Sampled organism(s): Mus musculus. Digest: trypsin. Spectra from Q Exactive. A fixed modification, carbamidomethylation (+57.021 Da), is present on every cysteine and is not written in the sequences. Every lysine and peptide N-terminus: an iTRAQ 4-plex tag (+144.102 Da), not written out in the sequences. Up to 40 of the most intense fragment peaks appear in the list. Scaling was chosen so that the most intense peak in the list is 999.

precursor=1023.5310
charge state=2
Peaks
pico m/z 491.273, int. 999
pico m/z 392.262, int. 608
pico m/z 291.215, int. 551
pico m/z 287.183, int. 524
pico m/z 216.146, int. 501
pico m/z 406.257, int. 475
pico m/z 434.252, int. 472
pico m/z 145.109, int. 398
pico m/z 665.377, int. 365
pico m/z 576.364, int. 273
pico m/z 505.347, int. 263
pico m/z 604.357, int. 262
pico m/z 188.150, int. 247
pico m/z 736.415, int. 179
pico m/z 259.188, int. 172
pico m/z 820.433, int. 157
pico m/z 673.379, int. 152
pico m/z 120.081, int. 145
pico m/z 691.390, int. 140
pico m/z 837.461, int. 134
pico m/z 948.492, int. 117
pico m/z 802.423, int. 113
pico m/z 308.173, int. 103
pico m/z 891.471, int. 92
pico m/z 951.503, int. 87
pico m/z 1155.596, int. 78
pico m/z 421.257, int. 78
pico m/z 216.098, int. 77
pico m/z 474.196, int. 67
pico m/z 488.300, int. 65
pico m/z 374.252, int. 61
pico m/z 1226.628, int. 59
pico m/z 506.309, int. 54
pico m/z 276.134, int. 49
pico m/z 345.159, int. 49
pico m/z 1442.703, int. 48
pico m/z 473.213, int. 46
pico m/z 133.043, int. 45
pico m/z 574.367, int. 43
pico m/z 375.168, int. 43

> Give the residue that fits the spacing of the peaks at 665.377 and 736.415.
The difference is 71.038, which corresponds to alanine (A), residue mass 71.037.

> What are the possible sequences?
AAFGLSEAGFNTACLTK
Match probability: 99%

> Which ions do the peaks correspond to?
{"120.081": "imm(F)", "133.043": "imm(C(cam))", "145.109": "cleaved tag", "188.150": "a1", "216.098": "NT internal", "216.146": "b1", "259.188": "a2", "276.134": "AFG internal", "287.183": "b2", "291.215": "y1", "345.159": "ACL internal", "374.252": "y2-H2O", "375.168": "CLT internal", "392.262": "y2", "406.257": "a3", "434.252": "b3", "491.273": "b4", "505.347": "y3", "576.364": "a5", "604.357": "b5", "665.377": "y4", "673.379": "b6-H2O", "691.390": "b6", "736.415": "y5", "802.423": "b7-H2O", "820.433": "b7", "837.461": "y6", "891.471": "b8", "948.492": "b9", "951.503": "y7", "1155.596": "y9", "1226.628": "y10", "1442.703": "y12"}

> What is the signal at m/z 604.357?
The annotation at m/z 604.357 is b5, which stands for the first 5 residues (AAFGL), charge 1+.

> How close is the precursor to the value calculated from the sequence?
The calculated m/z comes out at 1023.5320, for an error of -1.0 ppm.

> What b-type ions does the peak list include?
b1, b2, b3, b4, b5, b6, b7, b8 and b9.

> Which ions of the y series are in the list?
y1, y2, y3, y4, y5, y6, y7, y9, y10 and y12.